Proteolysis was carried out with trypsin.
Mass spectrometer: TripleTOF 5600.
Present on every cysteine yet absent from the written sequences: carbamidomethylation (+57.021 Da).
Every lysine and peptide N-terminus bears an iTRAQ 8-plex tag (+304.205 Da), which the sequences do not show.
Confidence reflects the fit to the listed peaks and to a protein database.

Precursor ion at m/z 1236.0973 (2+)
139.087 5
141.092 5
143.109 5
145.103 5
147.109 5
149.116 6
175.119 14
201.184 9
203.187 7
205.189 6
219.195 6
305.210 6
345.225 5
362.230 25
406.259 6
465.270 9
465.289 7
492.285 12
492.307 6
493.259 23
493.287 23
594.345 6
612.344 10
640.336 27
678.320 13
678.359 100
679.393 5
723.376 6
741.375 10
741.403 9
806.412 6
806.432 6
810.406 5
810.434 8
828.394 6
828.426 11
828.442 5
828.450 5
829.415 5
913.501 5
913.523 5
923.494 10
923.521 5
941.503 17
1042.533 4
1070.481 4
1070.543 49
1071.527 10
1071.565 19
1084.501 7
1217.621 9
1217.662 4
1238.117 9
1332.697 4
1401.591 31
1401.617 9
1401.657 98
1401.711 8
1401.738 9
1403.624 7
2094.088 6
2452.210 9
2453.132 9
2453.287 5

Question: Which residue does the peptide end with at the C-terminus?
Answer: R = arginine.

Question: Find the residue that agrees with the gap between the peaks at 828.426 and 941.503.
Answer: That is a gap of 113.077, so it matches leucine or isoleucine (L/I) (residue mass 113.084).

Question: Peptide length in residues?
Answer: 19 amino acid residues.

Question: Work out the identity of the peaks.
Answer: y1 +R (175.119), y3 +GI (345.225), y4 +F (492.285), y6 +GE (678.359), y9 +YQD (1084.501), y12 +PGY (1401.657), b1 +G (362.230), b3 +MF (640.336), b4 +T (741.403), b5 +S (828.426), b6 +I (941.503), b7 +E (1070.543), b4-H2O (723.376), b5-H2O (810.406), b6-H2O (923.494), a3 (612.344), cleaved tag (305.210)

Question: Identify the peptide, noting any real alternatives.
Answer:
1. GMFTSIEPGYYQDGEFGIR 99%

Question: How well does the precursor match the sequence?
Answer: Theoretical m/z 1236.0964; mass error +0.8 ppm.

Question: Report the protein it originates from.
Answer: X-prolyl aminopeptidase 2 (XPNPEP2, A0ABI7W527), residues 550 to 568.